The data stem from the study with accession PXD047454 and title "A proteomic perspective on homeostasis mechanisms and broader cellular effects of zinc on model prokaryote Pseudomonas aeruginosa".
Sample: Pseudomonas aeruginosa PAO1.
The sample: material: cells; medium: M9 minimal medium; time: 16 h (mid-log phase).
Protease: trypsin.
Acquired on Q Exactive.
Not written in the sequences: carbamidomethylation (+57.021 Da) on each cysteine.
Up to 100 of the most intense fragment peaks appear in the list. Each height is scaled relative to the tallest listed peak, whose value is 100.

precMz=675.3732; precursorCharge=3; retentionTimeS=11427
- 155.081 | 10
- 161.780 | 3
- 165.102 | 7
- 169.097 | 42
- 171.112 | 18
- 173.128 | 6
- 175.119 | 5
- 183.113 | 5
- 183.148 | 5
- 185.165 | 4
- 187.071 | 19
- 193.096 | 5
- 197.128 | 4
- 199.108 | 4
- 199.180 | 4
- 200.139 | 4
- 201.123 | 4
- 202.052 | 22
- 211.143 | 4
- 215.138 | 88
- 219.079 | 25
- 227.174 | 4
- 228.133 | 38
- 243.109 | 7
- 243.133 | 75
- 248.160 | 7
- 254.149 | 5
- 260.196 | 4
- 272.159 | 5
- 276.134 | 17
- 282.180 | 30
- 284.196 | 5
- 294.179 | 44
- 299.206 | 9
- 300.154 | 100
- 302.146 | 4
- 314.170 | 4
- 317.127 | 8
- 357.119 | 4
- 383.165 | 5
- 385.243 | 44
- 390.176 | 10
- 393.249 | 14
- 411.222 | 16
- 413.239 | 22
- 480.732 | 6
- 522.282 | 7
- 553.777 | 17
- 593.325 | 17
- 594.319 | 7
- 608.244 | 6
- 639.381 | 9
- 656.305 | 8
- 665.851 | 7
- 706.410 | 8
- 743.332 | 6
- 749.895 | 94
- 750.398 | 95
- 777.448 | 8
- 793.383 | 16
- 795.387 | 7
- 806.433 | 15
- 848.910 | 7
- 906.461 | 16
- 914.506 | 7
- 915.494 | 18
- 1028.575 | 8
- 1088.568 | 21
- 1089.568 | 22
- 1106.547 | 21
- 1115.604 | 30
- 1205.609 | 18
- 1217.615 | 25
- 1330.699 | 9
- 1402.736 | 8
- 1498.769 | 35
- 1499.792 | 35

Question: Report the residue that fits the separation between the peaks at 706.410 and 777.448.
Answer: The difference is 71.038, which corresponds to alanine (A), residue mass 71.037.

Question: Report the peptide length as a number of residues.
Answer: Length: 19 residues.

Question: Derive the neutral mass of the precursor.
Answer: It is 2023.098 Da, since (m/z − 1.00728) × 3 gives that value.

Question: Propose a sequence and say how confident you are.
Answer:
* LEGIIPALESSHALAEVFK [99%]

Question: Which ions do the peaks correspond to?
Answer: 169.097 (internal PA); 171.112 (internal GI); 183.148 (internal IP-CO); 187.071 (internal EG); 197.128 (y3(2+)); 199.180 (internal II-CO); 211.143 (internal IP); 215.138 (a2); 227.174 (internal II); 243.133 (b2); 272.159 (a3); 282.180 (internal IPA); 284.196 (internal GII); 294.179 (y2); 300.154 (b3); 314.170 (internal ALE); 383.165 (internal SSHA); 385.243 (a4); 393.249 (y3); 411.222 (internal PALE); 413.239 (b4); 593.325 (y5); 665.851 (y12(2+)); 706.410 (y6); 749.895 (y14(2+)); 750.398 (y14(2+) 13C); 777.448 (y7); 806.433 (y15(2+)); 914.506 (y8); 1088.568 (y10); 1089.568 (y10 13C); 1217.615 (y11); 1330.699 (y12); 1498.769 (y14)

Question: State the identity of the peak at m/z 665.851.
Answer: m/z 665.851 corresponds to y12(2+), i.e. the last 12 residues (LESSHALAEVFK), charge 2+.